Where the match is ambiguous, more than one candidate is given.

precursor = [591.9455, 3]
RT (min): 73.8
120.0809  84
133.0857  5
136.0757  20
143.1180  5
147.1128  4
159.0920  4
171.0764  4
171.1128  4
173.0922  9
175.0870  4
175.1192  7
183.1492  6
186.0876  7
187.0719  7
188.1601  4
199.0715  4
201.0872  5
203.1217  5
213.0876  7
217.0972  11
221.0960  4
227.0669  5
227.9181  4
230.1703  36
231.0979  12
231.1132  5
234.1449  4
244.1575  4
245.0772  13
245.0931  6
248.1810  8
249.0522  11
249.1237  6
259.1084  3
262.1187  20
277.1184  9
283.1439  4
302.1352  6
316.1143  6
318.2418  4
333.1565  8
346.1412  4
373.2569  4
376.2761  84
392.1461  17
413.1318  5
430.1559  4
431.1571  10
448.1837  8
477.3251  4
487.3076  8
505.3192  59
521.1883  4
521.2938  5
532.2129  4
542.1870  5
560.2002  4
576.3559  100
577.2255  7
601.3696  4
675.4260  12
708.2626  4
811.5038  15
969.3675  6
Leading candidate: FNADEFEDMVAEK(tmt) - 0.99
Formula: C75[13C]4H117N16[15N]O27S; Monoisotopic mass: 1772.8130 Da; Precursor mass error: +0.9 ppm; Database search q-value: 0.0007; Species: Homo sapiens; Observed mass: 1772.815 Da; Stretches of unproven order: F1-N2, F6-M9
Peak identities: 376.2761 y1, 505.3192 y2, 576.3559 y3, 675.4260 y4, 262.1187 b2, 333.1565 b3, 448.1837 b4, 577.2255 b5, 487.3076 y2-H2O, 244.1575 y2-H2O^2, 245.0931 b2-NH3, 431.1571 b4-NH3, 560.2002 b5-NH3, 143.1180 internal VA-CO, 171.1128 internal VA, 173.0922 internal AE-CO, 186.0876 internal NA, 187.0719 internal AD, 201.0872 internal AE, 227.0669 internal DE-H2O, 245.0772 internal DE, 249.1237 internal EF-CO, 259.1084 internal EF-H2O, 277.1184 internal EF, 316.1143 internal ADE, 346.1412 internal DMV, 392.1461 internal DEF, 430.1559 internal NADE, 521.1883 internal DEFE, 120.0809 immonium F, 230.1703 cleaved tag

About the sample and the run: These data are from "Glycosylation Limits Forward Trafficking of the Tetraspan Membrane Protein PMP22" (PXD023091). Species of origin: Homo sapiens. Sample details: strain: HEK293; material: cell lysate; treatment: anti-myc co-immunoprecipitation (PMP22 bait); extract: anti-myc immunoprecipitate; method: TMT 6-plex, MudPIT LC-MS/MS. The protease here was trypsin. Fragmentation | HCD.